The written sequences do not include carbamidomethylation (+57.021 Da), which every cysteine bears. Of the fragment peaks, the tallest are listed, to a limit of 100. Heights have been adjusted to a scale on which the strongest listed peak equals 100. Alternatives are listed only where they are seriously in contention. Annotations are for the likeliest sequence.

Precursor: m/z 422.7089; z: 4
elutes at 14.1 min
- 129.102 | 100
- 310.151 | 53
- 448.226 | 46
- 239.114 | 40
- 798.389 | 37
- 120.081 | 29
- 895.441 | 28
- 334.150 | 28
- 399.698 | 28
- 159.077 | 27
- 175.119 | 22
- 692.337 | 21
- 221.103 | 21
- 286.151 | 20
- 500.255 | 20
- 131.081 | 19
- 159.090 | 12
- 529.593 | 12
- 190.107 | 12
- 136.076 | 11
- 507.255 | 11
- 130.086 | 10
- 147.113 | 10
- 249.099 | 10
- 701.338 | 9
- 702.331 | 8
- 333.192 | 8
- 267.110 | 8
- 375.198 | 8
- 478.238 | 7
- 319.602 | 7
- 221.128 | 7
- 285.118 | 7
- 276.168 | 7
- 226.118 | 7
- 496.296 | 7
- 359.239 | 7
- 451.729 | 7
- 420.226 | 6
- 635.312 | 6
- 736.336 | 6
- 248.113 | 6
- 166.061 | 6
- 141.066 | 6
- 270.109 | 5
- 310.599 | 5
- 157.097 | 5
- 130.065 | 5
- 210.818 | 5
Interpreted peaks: 147.113 = y_1+ | 333.192 = y_2+ | 420.226 = y_3+ | 507.255 = y_4+ | 701.338 = y_6+ | 798.389 = y_7+ | 399.698 = y_7++ | 895.441 = y_8+ | 448.226 = y_8++ | 529.593 = y_15+++ | 159.077 = b_2+ | 129.102 = y_1-H2O+ | 130.086 = y_1-NH3+ | 141.066 = b_2-H2O+ | 285.118 = b_4-H2O+ | 131.081 = a_2+ | 120.081 = imm F | 159.090 = imm W
Matches:
1. TGGSTFKNPPGHSSWK [0.99]
Error: -2.9 ppm | Matched intensity: 51% | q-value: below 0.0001 | Protein match: UDP-N-acetylenolpyruvoylglucosamine reductase (murB, B8H085) | Residues: 220-235 | Protein's organism: Caulobacter vibrioides | Precursor neutral mass: 1686.806 Da

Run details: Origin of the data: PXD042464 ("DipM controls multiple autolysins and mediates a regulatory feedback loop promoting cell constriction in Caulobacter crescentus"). Sample source (organism): Caulobacter vibrioides. Sample details: strain: NA1000 derivative; material: cells; extract: anti-FLAG co-immunoprecipitation after formaldehyde crosslinking. Protease used: trypsin. The peptide ions were fragmented by HCD; the mass spectrometer was Q Exactive Plus.